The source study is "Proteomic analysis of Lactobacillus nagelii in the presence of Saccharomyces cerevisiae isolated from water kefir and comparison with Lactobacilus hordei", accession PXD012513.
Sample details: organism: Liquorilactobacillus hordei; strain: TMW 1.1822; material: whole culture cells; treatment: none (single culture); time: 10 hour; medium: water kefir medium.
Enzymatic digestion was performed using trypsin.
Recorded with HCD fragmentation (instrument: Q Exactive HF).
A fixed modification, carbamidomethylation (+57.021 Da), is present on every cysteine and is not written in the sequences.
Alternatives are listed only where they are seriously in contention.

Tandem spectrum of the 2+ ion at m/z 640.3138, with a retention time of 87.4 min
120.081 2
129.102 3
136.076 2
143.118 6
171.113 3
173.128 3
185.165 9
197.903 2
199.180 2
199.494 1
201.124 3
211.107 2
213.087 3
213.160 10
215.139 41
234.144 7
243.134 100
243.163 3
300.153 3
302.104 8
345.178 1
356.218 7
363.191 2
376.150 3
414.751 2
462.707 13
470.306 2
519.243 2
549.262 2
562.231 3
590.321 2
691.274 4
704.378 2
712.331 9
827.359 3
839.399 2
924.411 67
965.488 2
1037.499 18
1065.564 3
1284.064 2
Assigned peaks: 234.144 y2 +SK | 363.191 y3 +E | 549.262 y4 +W | 712.331 y5 +Y | 827.359 y6 +D | 924.411 y7 +P | 462.707 y7(2+) | 1037.499 y8 +I | 519.243 y8(2+) | 243.134 b2 +LE | 356.218 b3 +I | 129.102 y1-H2O | 345.178 y3-H2O | 215.139 a2 | 213.087 int PD | 376.150 int PDY | 562.231 int PDYW | 691.274 int PDYWE | 136.076 imm(Y)
Peptide call: LEIPDYWESK (almost certain)
Mods: none
Elemental formula: C60H86N12O19
Calculated mass: 1278.6132 Da
Error: -0.1 ppm
Matched intensity: 80%
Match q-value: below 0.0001
Species: Liquorilactobacillus hordei